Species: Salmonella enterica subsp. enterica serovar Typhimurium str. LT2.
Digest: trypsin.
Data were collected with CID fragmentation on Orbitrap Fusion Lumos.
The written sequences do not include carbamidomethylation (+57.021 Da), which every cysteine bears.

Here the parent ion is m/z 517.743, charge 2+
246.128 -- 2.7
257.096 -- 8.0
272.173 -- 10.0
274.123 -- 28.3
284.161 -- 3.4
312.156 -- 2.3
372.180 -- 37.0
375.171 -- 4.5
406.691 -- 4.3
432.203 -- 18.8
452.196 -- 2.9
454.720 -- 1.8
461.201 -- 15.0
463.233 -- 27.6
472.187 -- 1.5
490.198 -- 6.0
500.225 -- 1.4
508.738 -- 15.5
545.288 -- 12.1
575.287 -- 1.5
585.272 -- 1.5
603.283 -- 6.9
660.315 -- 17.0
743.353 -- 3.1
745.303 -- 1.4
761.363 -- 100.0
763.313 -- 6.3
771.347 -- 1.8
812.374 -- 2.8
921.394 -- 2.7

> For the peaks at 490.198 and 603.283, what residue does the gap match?
Taking the difference yields 113.085, in agreement with leucine or isoleucine (L/I), residue mass 113.084.

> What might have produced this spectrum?
LCTDLCPR (firm)

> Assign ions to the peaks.
272.17 (y2), 432.20 (y3), 545.29 (y4), 660.32 (y5), 761.36 (y6), 921.39 (y7), 461.20 (y7++), 274.12 (b2), 375.17 (b3), 490.20 (b4), 603.28 (b5), 763.31 (b6), 743.35 (y6-H2O), 372.18 (y6-H2O++), 452.20 (y7-H2O++), 472.19 (b4-H2O), 585.27 (b5-H2O), 745.30 (b6-H2O), 246.13 (a2), 575.29 (a5), 508.74 (parent-H2O++)